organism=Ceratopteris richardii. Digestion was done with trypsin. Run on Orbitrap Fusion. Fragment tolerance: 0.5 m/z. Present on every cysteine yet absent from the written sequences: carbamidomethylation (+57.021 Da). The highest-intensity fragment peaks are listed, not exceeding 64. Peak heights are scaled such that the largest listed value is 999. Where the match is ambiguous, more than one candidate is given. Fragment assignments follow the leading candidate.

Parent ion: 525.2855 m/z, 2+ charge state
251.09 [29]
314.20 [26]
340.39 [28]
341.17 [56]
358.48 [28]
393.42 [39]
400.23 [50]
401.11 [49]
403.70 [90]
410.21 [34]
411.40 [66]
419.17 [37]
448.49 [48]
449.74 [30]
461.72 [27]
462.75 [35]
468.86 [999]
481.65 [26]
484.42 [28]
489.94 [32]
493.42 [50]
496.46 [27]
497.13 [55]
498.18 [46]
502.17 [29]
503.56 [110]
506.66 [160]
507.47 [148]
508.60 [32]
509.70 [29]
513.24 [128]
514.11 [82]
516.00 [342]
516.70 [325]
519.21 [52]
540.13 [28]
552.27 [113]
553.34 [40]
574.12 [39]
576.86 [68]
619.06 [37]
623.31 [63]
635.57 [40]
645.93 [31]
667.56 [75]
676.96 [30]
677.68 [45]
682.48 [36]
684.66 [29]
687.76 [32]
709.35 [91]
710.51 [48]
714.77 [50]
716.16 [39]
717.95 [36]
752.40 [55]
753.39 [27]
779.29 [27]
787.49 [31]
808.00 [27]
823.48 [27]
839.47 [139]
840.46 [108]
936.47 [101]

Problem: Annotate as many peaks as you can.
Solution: 341.17 [y3], 552.27 [y5], 623.31 [y6], 752.40 [y7], 839.47 [y8], 936.47 [y9], 468.86 [y9++], 709.35 [b7], 516.00 [parent-H2O++], 553.34 [y5 13C], 710.51 [b7 13C], 753.39 [y7 13C]

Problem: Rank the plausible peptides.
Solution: IPSEAPNPPK
Chance of being right: 99%

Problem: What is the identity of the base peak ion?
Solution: The ion observed at m/z 468.86 is y9++. It represents the last 9 residues (PSEAPNPPK), charge 2+.

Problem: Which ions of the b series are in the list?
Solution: b7.